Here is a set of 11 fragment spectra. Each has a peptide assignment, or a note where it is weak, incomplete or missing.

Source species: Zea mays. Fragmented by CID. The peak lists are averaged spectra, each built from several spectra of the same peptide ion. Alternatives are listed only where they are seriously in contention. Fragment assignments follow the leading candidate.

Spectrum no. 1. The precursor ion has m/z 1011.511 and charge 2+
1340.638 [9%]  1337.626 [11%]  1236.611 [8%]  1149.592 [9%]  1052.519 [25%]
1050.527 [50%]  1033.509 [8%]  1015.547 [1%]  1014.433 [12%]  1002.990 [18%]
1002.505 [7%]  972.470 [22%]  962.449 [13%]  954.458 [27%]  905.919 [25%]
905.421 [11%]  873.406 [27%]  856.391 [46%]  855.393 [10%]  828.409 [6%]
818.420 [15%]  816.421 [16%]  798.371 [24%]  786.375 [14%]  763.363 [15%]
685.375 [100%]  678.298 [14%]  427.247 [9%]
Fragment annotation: b4 427.247, y6 685.375, b7 786.375, y14^2+ 798.371, y7 816.421, b8-H2O 855.393, b8-NH3 856.391, b8 873.406, y16^2+ 905.421, b9-H2O 954.458, b9 972.470, precursor-H2O^2+ 1002.505, precursor-NH3^2+ 1002.990, y9-NH3 1033.509, y9 1050.527, b10-NH3 1052.519, y10 1149.592, y11 1236.611, b12 1337.626
Likeliest peptide: VLVDAC[Carbamidomethyl]QSVPHMPVDVQK (prob. 90%)

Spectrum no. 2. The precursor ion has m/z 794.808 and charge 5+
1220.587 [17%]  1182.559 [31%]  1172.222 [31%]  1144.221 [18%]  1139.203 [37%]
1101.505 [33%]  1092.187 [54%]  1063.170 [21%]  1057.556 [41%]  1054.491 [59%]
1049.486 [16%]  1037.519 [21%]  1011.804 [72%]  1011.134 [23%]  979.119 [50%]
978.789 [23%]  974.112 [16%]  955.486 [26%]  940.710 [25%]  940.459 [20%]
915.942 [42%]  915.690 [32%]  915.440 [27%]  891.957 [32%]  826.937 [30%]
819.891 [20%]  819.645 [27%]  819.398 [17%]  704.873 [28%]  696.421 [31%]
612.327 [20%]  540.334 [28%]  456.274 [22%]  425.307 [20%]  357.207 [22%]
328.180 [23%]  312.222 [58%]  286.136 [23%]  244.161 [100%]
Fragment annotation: y2 244.161, int(LDG) 286.136, b3 312.222, int(VLD) 328.180, int(IKD) 357.207, b4 425.307, b5 540.334, b7 696.421, y12^2+ 704.873, y14^2+ 826.937, b17-H2O^2+ 940.459, y16^2+ 955.486, y24^3+ 978.789, y24^3+ 13C 979.119, y25^3+ 1011.804, y26^3+ 1054.491, y9 1057.556, y27^3+ 1092.187, y29^3+ 1144.221, y30^3+ 1182.559
Likeliest peptide: VLVLDGVIQVTERDEC[Carbamidomethyl]AYQEMITHLPLC[Carbamidomethyl]SIKDPK (prob. 90%)

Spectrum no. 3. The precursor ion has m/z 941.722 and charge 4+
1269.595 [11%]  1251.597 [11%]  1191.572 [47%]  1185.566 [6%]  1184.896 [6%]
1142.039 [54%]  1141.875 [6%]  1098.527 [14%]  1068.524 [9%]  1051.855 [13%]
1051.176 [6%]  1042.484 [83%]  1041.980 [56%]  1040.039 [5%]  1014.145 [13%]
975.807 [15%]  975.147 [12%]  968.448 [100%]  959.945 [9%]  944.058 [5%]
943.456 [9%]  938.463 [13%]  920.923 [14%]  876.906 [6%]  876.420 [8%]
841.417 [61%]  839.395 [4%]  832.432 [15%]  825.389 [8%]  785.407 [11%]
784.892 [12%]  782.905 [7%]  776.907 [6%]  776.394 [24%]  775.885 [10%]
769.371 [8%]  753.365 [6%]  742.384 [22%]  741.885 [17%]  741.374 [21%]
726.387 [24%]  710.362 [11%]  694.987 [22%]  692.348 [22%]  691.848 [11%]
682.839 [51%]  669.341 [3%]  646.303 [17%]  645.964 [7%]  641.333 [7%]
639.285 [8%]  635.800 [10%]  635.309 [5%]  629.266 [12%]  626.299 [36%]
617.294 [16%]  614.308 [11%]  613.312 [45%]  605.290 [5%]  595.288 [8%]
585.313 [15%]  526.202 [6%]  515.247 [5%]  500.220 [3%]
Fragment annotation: a6 585.313, b6-H2O 595.288, b6 613.312, b6 13C 614.308, int(PETTIV) 641.333, y17^3+ 645.964, y5 669.341, y18^3+ 694.987, b7 726.387, y13-H2O^2+ 753.365, y22^3+ 832.432, b8 841.417, y15^2+ 876.420, b9 938.463, y17-NH3^2+ 959.945, y17^2+ 968.448, y26^3+ 975.147, y18^2+ 1041.980, y18^2+ 13C 1042.484, y28^3+ 1051.176, y19^2+ 1098.527, y20^2+ 1142.039, y21^2+ 1191.572, b12-H2O 1251.597, b12 1269.595
Likeliest peptide: VLEDGVLDPETTIVSIFPSPMHYAGPTEVQWHAK (prob. 90%)

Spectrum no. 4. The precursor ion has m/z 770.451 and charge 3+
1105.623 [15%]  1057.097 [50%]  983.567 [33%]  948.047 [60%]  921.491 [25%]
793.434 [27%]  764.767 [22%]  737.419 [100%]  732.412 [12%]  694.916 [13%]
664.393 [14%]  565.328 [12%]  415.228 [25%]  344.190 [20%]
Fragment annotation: b3 344.190, b4 415.228, y5 565.328, y6 664.393, b13^2+ 694.916, y20^3+ 737.419, precursor-NH3^3+ 764.767, y7 793.434, y8 921.491, y17^2+ 948.047, y18^2+ 983.567, y19^2+ 1057.097, y20^2+ 1105.623
Likeliest peptide: VPFAPLRPVLANLQEVFLGTK (prob. 90%)

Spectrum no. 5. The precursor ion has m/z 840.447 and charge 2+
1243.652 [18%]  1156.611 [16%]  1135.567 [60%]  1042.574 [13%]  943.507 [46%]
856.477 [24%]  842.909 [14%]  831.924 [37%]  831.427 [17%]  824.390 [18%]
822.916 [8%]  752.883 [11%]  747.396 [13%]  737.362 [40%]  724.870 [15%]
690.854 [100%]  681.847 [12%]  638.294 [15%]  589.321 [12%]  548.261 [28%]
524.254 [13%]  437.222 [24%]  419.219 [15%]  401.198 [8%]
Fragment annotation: b3 437.222, b4 524.254, y5 589.321, b5 638.294, y13-H2O^2+ 681.847, y13^2+ 690.854, b6 737.362, y14^2+ 747.396, b7 824.390, precursor-H2O^2+ 831.427, precursor-NH3^2+ 831.924, y8 856.477, y9 943.507, y10 1042.574, y11 1156.611, y12 1243.652
Likeliest peptide: WLHSNVSPAVAELTR (prob. 99%)

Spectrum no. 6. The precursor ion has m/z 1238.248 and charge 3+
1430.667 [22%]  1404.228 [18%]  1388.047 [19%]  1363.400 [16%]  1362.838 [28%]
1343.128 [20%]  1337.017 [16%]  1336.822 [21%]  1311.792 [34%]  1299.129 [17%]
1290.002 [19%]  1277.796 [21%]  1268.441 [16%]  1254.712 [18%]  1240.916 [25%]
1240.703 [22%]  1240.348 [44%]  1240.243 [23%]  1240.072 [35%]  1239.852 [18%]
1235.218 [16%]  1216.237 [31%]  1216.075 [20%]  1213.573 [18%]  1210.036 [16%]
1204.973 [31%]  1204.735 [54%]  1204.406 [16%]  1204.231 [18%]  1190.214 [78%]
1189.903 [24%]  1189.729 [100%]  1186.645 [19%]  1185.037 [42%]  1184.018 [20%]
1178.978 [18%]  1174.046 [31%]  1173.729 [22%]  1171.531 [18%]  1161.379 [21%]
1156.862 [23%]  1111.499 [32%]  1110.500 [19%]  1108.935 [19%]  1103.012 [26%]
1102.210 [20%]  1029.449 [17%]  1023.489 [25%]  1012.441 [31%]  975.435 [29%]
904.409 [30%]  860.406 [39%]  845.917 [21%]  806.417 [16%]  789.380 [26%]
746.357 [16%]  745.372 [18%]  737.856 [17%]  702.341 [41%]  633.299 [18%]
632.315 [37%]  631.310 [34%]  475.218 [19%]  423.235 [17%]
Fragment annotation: y4 475.218, y6 631.310, y7 702.341, y8 789.380, y9 860.406, b8 904.409, b9 975.435, b10-NH3 1029.449, y11 1110.500, y21-NH3^2+ 1111.499
Likeliest peptide: VENFNSNVAALSVELTPQ[Deamidated]DMAELESYASAGVQGDR (prob. 65%); else VENFNSN[Deamidated]VAALSVELTPQDMAELESYASAGVQGDR (prob. 10%); else VENFN[Deamidated]SNVAALSVELTPQDMAELESYASAGVQGDR (prob. 5%); else VEN[Deamidated]FNSNVAALSVELTPQDMAELESYASAGVQGDR (prob. 5%)

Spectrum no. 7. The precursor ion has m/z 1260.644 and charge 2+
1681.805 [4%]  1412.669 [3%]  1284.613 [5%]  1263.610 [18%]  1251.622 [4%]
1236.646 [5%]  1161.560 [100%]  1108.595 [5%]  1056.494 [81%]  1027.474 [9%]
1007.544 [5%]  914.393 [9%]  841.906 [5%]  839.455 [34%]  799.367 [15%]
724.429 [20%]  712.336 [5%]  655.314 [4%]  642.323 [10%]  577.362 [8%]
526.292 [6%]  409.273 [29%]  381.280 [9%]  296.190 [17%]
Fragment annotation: b3 296.190, a4 381.280, b4 409.273, int(PIPAF) 526.292, b6 577.362, y5 655.314, y6 712.336, b7 724.429, y7 799.367, b8 839.455, y8 914.393, b10 1007.544, y9 1027.474, y21^2+ 1056.494, b11 1108.595, y23^2+ 1161.560, b13 1236.646, precursor-H2O^2+ 1251.622, y12 1284.613, y14 1412.669, y17 1681.805
Likeliest peptide: VVPIPAFDPATGAGTVLDSGTMFTR (prob. 99%)

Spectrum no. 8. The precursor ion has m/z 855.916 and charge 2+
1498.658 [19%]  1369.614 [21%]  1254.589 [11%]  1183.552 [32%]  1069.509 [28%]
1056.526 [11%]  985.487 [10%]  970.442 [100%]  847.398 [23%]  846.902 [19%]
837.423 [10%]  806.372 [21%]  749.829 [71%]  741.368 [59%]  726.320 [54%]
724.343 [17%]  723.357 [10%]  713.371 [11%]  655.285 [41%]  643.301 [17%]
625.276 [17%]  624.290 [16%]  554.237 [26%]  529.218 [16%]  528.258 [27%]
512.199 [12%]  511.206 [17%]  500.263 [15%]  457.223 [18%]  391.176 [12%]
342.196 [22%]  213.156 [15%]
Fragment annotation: b2 213.156, b3 342.196, y3 391.176, b4 457.223, a5 500.263, b5 528.258, y4 554.237, b6-H2O 624.290, b6-NH3 625.276, y5 655.285, a7 713.371, b7-H2O 723.357, b7-NH3 724.343, y6 726.320, b7 741.368, y13^2+ 749.829, y14^2+ 806.372, b8-NH3 837.423, precursor-H2O^2+ 846.902, precursor-NH3^2+ 847.398, y8 970.442, b9 985.487, b10 1056.526, y9 1069.509, y10 1183.552, y11 1254.589, y12 1369.614, y13 1498.658
Likeliest peptide: VIEN[Deamidated]ANVIMATYEDK (prob. 99%)

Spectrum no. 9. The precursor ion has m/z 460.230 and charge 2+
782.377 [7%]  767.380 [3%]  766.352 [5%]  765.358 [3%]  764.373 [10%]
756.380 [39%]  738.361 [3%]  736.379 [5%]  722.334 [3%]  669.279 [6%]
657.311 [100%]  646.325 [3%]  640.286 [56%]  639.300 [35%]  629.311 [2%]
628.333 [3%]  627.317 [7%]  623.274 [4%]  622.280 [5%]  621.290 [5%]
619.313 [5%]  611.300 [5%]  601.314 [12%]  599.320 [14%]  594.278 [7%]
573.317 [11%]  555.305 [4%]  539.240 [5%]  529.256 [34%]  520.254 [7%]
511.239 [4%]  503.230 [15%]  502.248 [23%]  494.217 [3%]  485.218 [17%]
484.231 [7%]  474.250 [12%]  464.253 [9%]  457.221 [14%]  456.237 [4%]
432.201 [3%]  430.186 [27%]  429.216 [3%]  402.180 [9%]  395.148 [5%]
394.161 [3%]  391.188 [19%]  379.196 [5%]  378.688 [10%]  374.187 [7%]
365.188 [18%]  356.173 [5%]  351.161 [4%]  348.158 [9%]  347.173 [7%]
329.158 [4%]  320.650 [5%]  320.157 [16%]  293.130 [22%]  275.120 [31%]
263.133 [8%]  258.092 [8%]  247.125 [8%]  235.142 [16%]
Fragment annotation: a2 235.142, b2 263.133, y2-H2O 275.120, y2 293.130, y5-NH3^2+ 320.650, y5^2+ 329.158, int(QVH) 365.188, int(VHH) 374.187, y6^2+ 378.688, y6^2+ 13C 379.196, b3 391.188, y3 430.186, int(VQVH) 464.253, int(QVHH) 502.248, y4-H2O 511.239, y4 529.256, a5 599.320, b5 627.317, y5-NH3 640.286, y5 657.311, a6 736.379, y6 756.380, b6 764.373
Likeliest peptide: YVQVHHH (prob. 99%)

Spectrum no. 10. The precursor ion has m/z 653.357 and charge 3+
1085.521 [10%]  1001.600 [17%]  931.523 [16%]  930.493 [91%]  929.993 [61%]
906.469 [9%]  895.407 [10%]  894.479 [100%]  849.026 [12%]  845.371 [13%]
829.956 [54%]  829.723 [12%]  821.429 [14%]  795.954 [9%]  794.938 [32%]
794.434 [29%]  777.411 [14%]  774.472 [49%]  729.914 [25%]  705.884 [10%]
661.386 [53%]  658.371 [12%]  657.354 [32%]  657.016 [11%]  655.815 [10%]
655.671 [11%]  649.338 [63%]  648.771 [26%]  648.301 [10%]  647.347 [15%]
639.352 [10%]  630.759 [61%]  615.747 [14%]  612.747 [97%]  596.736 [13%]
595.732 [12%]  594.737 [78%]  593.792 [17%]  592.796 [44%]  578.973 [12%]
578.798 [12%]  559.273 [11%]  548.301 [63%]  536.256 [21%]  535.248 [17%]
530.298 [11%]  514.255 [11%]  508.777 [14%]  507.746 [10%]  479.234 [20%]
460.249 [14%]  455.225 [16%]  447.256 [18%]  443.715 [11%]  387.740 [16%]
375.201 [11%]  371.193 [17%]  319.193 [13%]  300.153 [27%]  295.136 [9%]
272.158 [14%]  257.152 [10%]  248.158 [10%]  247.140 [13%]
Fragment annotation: y2 248.158, a3 272.158, b3 300.153, y3 319.193, b4 371.193, y7^2+ 387.740, b8^2+ 443.715, y4 447.256, b9^2+ 479.234, b10^2+ 507.746, y5-H2O 530.298, b11^2+ 536.256, y5 548.301, b12^2+ 592.796, precursor-H2O^3+ 647.347, b13^2+ 649.338, y6 661.386, b14^2+ 705.884, y14^2+ 729.914, y7 774.472, y15^2+ 794.434, y15^2+ 13C 794.938, y16^2+ 829.956, y17^2+ 894.479, b18^2+ 906.469, y18^2+ 929.993, y18^2+ 13C 930.493, y10 1001.600
Likeliest peptide: VAEAEERTAGGLLLTQATK (prob. 99%)

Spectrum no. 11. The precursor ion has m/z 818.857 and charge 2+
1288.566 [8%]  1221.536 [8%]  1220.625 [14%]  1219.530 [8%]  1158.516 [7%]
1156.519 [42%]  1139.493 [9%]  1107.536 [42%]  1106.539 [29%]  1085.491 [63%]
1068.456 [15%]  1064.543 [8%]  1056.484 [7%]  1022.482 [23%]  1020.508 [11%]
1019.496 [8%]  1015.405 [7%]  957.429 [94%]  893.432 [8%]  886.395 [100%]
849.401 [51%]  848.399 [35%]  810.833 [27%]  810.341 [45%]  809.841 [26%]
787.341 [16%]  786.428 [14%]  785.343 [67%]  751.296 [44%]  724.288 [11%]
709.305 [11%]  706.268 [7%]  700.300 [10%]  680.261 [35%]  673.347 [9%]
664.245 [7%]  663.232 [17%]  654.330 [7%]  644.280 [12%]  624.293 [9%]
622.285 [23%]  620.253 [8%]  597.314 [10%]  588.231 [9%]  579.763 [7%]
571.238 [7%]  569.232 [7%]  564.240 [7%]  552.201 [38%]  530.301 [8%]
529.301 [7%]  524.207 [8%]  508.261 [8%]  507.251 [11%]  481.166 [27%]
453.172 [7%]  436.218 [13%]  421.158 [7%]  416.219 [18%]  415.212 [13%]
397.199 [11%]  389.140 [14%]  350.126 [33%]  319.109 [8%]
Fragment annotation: b3 350.126, int(GEMA) 389.140, y3 436.218, a4 453.172, b4 481.166, y4 507.251, a5 524.207, b5 552.201, y5 622.285, y11^2+ 644.280, b6-NH3 663.232, b6-NH3 13C 664.245, b6 680.261, y12-NH3^2+ 700.300, b7 751.296, y6 785.343, precursor-H2O^2+ 809.841, precursor-NH3^2+ 810.341, precursor-NH3^2+ 13C 810.833, y7 886.395, y8 957.429, b9 1015.405, y9-NH3 1068.456, y9 1085.491, y10-NH3 1139.493, y10 1156.519
Likeliest peptide: YGEMAQATYDAFNR (prob. 99%)